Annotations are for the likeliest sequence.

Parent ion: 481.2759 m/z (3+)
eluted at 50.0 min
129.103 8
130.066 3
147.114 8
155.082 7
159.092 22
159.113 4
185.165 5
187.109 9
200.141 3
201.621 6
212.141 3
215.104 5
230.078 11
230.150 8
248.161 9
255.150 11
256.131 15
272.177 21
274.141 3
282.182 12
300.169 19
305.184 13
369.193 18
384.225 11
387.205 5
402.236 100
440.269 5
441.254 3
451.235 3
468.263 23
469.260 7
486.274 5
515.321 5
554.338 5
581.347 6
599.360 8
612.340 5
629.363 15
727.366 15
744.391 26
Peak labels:
| m/z | ion |
|---|---|
| 147.11 | y1 +K |
| 248.16 | y2 +T |
| 305.18 | y3 +G |
| 402.24 | y4 +P |
| 201.62 | y4++ |
| 515.32 | y5 +L |
| 629.36 | y6 +N |
| 744.39 | y7 +D |
| 300.17 | b2 +WL |
| 387.21 | b3 +S |
| 486.27 | b4 +V |
| 599.36 | b5 +L |
| 129.10 | y1-H2O |
| 230.15 | y2-H2O |
| 384.23 | y4-H2O |
| 612.34 | y6-NH3 |
| 727.37 | y7-NH3 |
| 369.19 | b3-H2O |
| 468.26 | b4-H2O |
| 581.35 | b5-H2O |
| 272.18 | a2 |
| 155.08 | PG internal |
| 159.11 | SV-CO internal |
| 187.11 | SV internal |
| 215.10 | VD internal |
| 230.08 | DN internal |
| 256.13 | PGT internal |
| 159.09 | W immonium |
Possible peptides:
1) WLSVLVDNLPGTK | 0.99
Formula: C67H108N16O19; Explained intensity: 87%; Order not shown by the fragments: W1-L2

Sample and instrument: The material is from Homo sapiens. The method of fragmentation was HCD.